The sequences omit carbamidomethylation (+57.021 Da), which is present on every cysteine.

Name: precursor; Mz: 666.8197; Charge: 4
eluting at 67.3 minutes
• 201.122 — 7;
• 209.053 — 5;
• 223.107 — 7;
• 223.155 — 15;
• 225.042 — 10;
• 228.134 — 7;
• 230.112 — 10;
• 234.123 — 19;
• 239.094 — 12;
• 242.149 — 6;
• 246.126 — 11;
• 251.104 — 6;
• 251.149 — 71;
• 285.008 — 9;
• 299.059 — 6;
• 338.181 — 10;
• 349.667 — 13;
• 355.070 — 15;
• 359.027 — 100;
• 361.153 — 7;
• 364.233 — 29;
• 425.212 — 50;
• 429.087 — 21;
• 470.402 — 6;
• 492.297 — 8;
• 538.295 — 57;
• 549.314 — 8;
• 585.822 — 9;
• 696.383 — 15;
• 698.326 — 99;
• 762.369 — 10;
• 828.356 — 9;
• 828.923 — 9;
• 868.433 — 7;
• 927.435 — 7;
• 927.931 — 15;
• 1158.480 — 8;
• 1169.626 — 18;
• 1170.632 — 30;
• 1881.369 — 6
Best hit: LHIQGFPTSNHYGATGDGLCLSYR (confident, 99%)
PTMs: only the fixed ones; Intensity explained: 60%; Bonds covered: 12 of 23; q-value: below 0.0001; Organism: Nitrospira moscoviensis; Neutral mass: 2663.250 Da; Order not fixed by the main ion series: L1-H2, P7-A14, T15-D17, Y23-R24
Annotation:
LS internal: 201.12
SY-CO internal: 223.11
a2+: 223.16
GAT internal: 230.11
IQ internal: 242.15
SY internal: 251.10
b2+: 251.15
y2+: 338.18
y5++: 349.67
CLS internal: 361.15
b3+: 364.23
y3+: 425.21
b4+: 492.30
y4+: 538.30
b5+: 549.31
b6+: 696.38
y5+: 698.33
b14++: 762.37
y7+: 868.43
b18++: 927.44
b18++ M+1: 927.93

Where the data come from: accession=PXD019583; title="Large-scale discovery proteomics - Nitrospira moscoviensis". Biological source: Nitrospira moscoviensis. Recorded for this sample: run type: fraction series; strain: M-1; genome: NZ_CP011801.1; material: cells; medium: NOB mineral salts medium with nitrite; setting: membrane bioreactor, steady state; extract: soluble protein fraction, high pH reversed-phase fractionated; fraction: high pH fraction 8. Proteins were cut into peptides with trypsin. For these measurements the instrument was Q Exactive.